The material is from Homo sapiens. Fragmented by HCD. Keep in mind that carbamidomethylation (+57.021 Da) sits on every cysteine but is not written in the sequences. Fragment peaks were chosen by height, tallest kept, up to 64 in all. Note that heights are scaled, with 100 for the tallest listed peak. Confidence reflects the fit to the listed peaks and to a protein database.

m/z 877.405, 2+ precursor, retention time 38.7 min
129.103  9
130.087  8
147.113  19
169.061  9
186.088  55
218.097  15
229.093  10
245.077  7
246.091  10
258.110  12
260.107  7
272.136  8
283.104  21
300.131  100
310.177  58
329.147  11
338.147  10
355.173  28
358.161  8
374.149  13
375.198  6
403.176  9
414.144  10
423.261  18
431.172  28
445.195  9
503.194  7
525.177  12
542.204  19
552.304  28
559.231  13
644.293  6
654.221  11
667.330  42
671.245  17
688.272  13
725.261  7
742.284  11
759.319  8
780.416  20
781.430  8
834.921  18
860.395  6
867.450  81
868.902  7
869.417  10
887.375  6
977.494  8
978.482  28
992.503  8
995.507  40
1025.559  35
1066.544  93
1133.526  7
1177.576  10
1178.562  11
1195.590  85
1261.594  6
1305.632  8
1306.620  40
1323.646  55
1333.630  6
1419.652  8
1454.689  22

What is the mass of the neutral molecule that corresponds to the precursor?
1752.795 Da, the result of (m/z minus 1.00728) times 2.

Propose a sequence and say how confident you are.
{"ANNMQEAQSIDEIYK": "secure"}

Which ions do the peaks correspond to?
129.103,y1-H2O
130.087,y1-NH3
147.113,y1
169.061,b2-NH3
186.088,b2
218.097,int. NM-CO
229.093,int. NN
245.077,int. DE
246.091,int. NM
258.110,int. QE
260.107,int. MQ
272.136,a3
283.104,b3-NH3
300.131,b3
310.177,y2
329.147,int. QEA
358.161,int. IDE
374.149,int. NMQ
403.176,a4
414.144,b4-NH3
423.261,y3
431.172,b4
445.195,int. SIDE
503.194,int. NMQE
542.204,b5-NH3
552.304,y4
559.231,b5
667.330,y5
671.245,b6-NH3
688.272,b6
742.284,b7-NH3
780.416,y6
867.450,y7
868.902,prec-NH3²⁺
887.375,b8
977.494,y8-H2O
978.482,y8-NH3
995.507,y8
1066.544,y9
1177.576,y10-H2O
1178.562,y10-NH3
1195.590,y10
1305.632,y11-H2O
1306.620,y11-NH3
1323.646,y11
1454.689,y12

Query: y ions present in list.
y1, y2, y3, y4, y5, y6, y7, y8, y9, y10, y11 and y12.

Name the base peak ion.
m/z 300.131 corresponds to b3, i.e. the first 3 residues (ANN), charge 1+.

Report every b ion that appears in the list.
b2, b3, b4, b5, b6 and b8.

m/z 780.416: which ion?
That peak, m/z 780.416, is y6: the last 6 residues (IDEIYK), charge 1+.